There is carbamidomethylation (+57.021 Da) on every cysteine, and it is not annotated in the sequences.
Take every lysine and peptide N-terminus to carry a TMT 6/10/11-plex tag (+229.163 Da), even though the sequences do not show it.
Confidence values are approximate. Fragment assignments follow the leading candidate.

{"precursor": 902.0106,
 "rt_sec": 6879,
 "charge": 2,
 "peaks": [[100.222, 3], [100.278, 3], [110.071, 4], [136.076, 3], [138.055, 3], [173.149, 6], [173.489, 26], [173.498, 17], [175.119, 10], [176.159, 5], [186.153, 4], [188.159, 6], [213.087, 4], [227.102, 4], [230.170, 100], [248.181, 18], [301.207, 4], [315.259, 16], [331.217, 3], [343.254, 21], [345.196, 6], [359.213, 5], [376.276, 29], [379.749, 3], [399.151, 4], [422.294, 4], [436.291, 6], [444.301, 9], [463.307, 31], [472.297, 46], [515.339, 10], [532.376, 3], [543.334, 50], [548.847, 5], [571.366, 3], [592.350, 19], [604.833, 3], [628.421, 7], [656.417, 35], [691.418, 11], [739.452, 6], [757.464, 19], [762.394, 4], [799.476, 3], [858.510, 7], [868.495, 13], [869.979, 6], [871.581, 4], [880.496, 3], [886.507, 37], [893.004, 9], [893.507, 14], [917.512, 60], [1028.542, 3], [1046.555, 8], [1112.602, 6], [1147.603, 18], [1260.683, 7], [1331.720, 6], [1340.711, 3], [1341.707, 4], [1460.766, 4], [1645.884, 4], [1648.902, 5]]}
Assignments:
y1	376.276
y2	463.307
y3	592.350
y4	691.418
y6	917.512
y7	1046.555
y8	1147.603
y9	1260.683
y10	1331.720
y11	1460.766
b1	343.254
b2	472.297
b3	543.334
b4	656.417
b5	757.464
b6	886.507
b8	1112.602
b10	1340.711
y7-H2O	1028.542
b5-H2O	739.452
b6-H2O	868.495
a1	315.259
a2	444.301
a3	515.339
a4	628.421
a6	858.510
parent-H2O++	893.004
int EP	227.102
intact tag	230.170
parent-H2O++ M+1	893.507
b10 M+1	1341.707
What it could be:
1. LEAITEPEVESK (prob. 99%)
Formula: C74[13C]8H137N15[15N]2O27; Backbone bonds with an ion: 10 of 11; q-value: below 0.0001; Measured neutral mass: 1802.007 Da; Order not shown by the fragments: P7-E8

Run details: Organism of origin: Sus scrofa domesticus. The study asks how low cumulative doses of doxorubicin affect the myocardium of pigs with pre-existing left ventricular pressure overload from aortic banding. Sixteen pigs were split into control, doxorubicin, banding and banding plus doxorubicin groups, and the heart tissue was analysed by TMT10plex quantitative proteomics, with groups mixed within each multiplex run. Sample conditions: strain: Large White; material: myocardial tissue. The enzyme used for digestion was trypsin. Instrument: Orbitrap Fusion, HCD.